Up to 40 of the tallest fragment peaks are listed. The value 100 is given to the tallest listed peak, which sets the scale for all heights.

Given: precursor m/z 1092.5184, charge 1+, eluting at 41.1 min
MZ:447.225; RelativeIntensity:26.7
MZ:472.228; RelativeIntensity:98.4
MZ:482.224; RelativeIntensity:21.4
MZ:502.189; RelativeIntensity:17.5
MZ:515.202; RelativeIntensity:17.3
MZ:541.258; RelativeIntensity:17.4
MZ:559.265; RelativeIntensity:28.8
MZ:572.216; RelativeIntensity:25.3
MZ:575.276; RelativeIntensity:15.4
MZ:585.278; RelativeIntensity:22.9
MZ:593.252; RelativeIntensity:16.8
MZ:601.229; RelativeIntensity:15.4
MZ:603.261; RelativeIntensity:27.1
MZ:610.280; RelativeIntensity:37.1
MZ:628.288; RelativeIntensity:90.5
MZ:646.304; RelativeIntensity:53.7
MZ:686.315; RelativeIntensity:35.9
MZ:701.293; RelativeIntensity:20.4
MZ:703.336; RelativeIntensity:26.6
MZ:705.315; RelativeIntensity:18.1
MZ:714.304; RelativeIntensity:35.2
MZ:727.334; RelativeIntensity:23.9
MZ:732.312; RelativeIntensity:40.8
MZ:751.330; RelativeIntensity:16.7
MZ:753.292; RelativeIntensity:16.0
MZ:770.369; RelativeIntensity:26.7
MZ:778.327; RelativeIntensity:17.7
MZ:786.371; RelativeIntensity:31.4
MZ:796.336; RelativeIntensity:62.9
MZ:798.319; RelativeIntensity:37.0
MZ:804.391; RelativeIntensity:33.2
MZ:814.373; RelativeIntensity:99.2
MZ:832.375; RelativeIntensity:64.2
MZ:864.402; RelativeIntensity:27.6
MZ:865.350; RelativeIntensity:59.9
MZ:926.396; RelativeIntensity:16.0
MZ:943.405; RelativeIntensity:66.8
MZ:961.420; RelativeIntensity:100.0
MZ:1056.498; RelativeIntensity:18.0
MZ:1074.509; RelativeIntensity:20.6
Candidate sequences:
* TQLESSWEL, confident
Molecular formula: C48H73N11O18; Theoretical neutral mass: 1091.5135 Da; Mass error: -2.2 ppm; Intensity explained: 53%; Bonds covered: 5 of 8; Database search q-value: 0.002; From protein: E3 ubiquitin-protein ligase HECTD1 (HECTD1, Q9ULT8); Position in protein: 864-872
Annotation: b8 at 961.420; b7-H2O at 814.373; b4 at 472.228; b6-H2O at 628.288; b8-H2O at 943.405; b7 at 832.375; b6 at 646.304; y6-H2O at 732.312; a7 at 804.391; b5 at 559.265; y5-H2O at 603.261; y3 at 447.225; p-H2O at 1074.509; b5-H2O at 541.258

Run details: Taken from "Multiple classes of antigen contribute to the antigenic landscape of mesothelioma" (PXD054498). Organism(s): Homo sapiens. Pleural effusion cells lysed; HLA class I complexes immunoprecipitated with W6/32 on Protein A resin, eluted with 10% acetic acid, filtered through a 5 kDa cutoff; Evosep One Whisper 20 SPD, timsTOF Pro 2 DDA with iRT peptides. The spectra come from peptides that were not subjected to protease digestion. Instrument: Bruker Daltonics timsTOF series.